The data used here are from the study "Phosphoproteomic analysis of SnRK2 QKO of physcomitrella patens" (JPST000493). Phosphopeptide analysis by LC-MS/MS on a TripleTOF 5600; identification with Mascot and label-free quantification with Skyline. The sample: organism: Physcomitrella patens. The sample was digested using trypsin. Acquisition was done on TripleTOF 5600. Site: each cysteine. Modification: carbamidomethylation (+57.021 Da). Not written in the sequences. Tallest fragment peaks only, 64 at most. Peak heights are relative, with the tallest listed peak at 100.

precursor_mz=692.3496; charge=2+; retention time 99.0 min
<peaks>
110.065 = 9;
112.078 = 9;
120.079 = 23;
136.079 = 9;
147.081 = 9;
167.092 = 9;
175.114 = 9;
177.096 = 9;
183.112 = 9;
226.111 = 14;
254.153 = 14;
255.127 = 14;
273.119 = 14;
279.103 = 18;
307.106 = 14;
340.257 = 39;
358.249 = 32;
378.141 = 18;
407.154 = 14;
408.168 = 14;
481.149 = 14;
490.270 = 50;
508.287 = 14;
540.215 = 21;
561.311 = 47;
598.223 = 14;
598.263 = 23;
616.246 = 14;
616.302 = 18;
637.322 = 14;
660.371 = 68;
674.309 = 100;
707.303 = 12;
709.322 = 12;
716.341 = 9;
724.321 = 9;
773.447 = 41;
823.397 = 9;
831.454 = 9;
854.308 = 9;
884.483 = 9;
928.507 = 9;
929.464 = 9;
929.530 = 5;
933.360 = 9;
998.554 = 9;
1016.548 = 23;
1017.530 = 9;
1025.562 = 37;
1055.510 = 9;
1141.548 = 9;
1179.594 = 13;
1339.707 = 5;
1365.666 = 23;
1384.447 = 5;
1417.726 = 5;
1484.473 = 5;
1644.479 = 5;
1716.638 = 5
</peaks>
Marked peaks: 120.08 -> imm F | 273.12 -> y2-NH3 | 407.15 -> int YDQ | 490.27 -> y4 | 660.37 -> y6 | 707.30 -> b6-NH3 | 724.32 -> b6 | 773.45 -> y7 | 823.40 -> b7 | 884.48 -> y8-NH3 | 1016.55 -> y9 | 1179.59 -> y10
Possible identities:
#1 GFYDQLVATVDR [secure, 99%]
Chemical formula: C62H94N16O20 | Calculated mass: 1382.6830 Da | Intensity explained: 28% | Backbone bonds with an ion: 6 of 11 | Precursor neutral mass: 1382.685 Da | Residues whose order the peaks leave open: G1-F2, D4-Q5, T9-R12